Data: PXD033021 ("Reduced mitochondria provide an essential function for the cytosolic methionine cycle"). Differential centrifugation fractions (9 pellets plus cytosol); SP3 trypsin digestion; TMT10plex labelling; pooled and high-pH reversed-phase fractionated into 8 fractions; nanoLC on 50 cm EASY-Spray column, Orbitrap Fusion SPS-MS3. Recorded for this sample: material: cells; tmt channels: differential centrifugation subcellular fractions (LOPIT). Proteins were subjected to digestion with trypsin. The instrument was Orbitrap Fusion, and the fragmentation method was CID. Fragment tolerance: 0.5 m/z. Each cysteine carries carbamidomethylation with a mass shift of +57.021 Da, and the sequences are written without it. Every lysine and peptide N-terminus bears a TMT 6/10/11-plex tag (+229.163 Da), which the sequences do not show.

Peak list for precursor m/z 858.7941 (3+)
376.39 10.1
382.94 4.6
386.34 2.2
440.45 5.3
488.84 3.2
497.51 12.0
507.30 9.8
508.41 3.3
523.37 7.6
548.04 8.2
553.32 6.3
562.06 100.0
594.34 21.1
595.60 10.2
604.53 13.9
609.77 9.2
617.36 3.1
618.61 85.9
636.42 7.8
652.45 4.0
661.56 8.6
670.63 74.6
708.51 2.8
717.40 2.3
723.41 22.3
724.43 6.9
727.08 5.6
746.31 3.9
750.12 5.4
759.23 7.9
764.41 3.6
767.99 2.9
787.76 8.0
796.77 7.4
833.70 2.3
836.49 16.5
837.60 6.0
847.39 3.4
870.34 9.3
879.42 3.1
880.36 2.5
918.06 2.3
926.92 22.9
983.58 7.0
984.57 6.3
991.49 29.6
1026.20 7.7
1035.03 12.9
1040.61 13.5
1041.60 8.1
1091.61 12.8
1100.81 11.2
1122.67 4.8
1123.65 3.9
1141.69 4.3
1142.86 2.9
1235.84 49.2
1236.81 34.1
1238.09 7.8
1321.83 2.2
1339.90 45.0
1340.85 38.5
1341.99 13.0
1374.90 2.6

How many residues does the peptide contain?
It contains 19 residues.

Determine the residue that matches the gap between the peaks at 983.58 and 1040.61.
The interval measures 57.03 and matches glycine (G), residue mass 57.02.

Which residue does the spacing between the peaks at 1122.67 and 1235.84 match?
The distance between the peaks is 113.17, which fits the residue mass of leucine or isoleucine (L/I), 113.08.

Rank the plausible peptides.
GVHIQDNEIPTTGFLESMK
Probability: 0.99

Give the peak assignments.
376.39 is y1, 382.94 is b5++, 386.34 is b2, 440.45 is b6++, 497.51 is b7++, 507.30 is y2, 508.41 is y2 iso1, 523.37 is b3, 562.06 is b8++, 594.34 is y3, 609.77 is b9-H2O++ or b9-NH3++, 618.61 is b9++, 636.42 is b4, 661.56 is y10-H2O++, 670.63 is y10++, 708.51 is b11-H2O++, 717.40 is b11++, 723.41 is y4, 724.43 is y4 iso1, 727.08 is y11++, 764.41 is b5, 767.99 is b12++, 836.49 is y5, 837.60 is y5 iso1, 870.34 is b14++, 879.42 is b6, 926.92 is b15++, 983.58 is y6, 991.49 is b16++, 1035.03 is b17++, 1040.61 is y7, 1041.60 is y7 iso1, 1122.67 is b8, 1141.69 is y8, 1142.86 is y8 iso1, 1235.84 is b9, 1236.81 is b9 iso1, 1339.90 is y10, 1340.85 is y10 iso1

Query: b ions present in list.
b2, b3, b4, b5, b6, b7, b8, b9, b11, b12, b14, b15, b16 and b17.